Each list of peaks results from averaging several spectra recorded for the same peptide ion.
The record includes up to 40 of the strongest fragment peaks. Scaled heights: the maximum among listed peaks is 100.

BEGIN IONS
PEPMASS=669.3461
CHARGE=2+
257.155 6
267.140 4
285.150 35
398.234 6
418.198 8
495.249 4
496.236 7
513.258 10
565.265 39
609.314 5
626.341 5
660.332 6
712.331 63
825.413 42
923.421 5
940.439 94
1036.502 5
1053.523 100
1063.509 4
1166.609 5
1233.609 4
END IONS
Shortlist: {"NGIIDLFFQDR": 0.99}
Mods: none | Calculated monoisotopic mass: 1336.6776 Da | Matched intensity: 97% | Cleavages seen: 7 of 10
Fragment matches:
1053.523  y8+
940.439  y7+
712.331  y5+
825.413  y6+
565.265  y4+
285.150  b3+
513.258  b5+
418.198  y3+
496.236  b5-NH3+
398.234  b4+
660.332  p-H2O++
257.155  a3+
1166.609  y9+
1036.502  y8-NH3+
609.314  b6-NH3+
626.341  b6+
495.249  b5-H2O+
267.140  b3-H2O+

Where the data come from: The biological source of the sample is Zea mays. Fragment ions were generated by CID.